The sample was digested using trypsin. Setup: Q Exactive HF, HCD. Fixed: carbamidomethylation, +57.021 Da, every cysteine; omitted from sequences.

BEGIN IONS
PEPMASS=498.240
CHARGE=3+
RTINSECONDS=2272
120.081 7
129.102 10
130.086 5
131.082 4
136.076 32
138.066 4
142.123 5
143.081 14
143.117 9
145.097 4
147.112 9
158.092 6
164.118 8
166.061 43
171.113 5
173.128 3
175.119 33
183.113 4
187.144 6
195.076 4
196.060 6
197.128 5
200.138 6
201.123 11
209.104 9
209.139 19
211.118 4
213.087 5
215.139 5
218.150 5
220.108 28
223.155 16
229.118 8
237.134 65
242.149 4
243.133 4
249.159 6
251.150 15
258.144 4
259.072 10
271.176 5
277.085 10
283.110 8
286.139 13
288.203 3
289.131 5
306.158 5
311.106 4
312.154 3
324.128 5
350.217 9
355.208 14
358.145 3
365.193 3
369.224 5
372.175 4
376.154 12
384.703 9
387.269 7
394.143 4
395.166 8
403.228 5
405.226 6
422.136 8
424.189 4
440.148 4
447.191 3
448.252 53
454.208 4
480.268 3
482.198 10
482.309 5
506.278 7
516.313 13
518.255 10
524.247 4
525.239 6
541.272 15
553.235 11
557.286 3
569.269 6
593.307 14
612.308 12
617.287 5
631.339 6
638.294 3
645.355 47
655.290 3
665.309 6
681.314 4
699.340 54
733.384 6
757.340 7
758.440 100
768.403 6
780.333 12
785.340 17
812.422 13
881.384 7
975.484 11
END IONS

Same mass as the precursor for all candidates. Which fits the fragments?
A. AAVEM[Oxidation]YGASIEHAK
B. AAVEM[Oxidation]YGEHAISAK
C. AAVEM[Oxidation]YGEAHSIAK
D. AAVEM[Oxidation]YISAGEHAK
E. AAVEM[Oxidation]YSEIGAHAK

Best fit: D
Matched b and y ions by option: 8 for A, 7 for B, 7 for C, 10 for D and 8 for E.

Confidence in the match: very high, 99%
Labelled peaks: 129.102 = y1-H2O, 130.086 = y1-NH3, 136.076 = immonium Y, 143.081 = b2, 147.112 = y1, 200.138 = y2-H2O, 201.123 = y2-NH3, 218.150 = y2, 242.149 = b3, 355.208 = y3, 524.247 = y5-NH3, 541.272 = y5, 612.308 = y6, 617.287 = y11-H2O++, 699.340 = y7, 812.422 = y8, 975.484 = y9
Looks chimeric with: VHLEEVLR, 2+, precursor 497.79. Ions: 175.119 = y1, 237.134 = b2, 288.203 = y2, 350.217 = b3, 387.269 = y3, 516.313 = y4, 645.355 = y5, 758.440 = y6